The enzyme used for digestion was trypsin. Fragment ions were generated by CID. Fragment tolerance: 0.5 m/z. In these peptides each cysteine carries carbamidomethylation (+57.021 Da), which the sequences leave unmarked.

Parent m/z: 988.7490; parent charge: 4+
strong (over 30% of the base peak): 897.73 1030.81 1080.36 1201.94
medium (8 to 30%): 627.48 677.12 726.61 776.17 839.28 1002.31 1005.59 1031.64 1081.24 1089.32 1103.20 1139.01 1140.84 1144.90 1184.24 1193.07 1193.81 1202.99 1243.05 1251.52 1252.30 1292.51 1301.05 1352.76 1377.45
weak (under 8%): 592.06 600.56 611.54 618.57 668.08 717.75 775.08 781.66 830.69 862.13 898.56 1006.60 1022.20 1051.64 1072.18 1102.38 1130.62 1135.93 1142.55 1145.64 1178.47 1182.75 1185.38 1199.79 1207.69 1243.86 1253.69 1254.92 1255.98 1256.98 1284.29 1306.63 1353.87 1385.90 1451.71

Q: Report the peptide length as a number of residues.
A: 35 residues.

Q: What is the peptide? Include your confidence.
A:
#1 GSVVESQHQVMAVVVNEVGNLVQYWGHPQYLTMPR | firm

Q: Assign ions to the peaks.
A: {"627.48": "b12 2+", "677.12": "b13 2+", "726.61": "b14 2+", "776.17": "b15 2+", "897.73": "b17 2+", "1002.31": "y16 2+", "1005.59": "y8", "1006.60": "y8 isotope", "1030.81": "y17 2+", "1051.64": "b10", "1080.36": "y18 2+", "1089.32": "b21 2+ or y28 3+", "1139.01": "b22 2+", "1142.55": "y9", "1144.90": "y19 2+", "1184.24": "b32 3+", "1193.81": "b23-H2O 2+", "1199.79": "y10", "1201.94": "y20 2+", "1251.52": "y21 2+", "1253.69": "b12", "1284.29": "b24 2+", "1301.05": "y22 2+", "1352.76": "b13", "1353.87": "b13 isotope", "1377.45": "b25 2+", "1451.71": "b14"}

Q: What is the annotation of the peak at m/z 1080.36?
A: Assignment for m/z 1080.36: y18 2+, i.e. the last 18 residues (VGNLVQYWGHPQYLTMPR), charge 2+.

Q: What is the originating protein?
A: Asparaginase (Bd2485, Q6MKB9, Bdellovibrio bacteriovorus), residues 42 to 76.

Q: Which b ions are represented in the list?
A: b10, b12, b13, b14, b15, b17, b22, b24, b25 and b32.

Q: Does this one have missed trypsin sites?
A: Zero missed sites.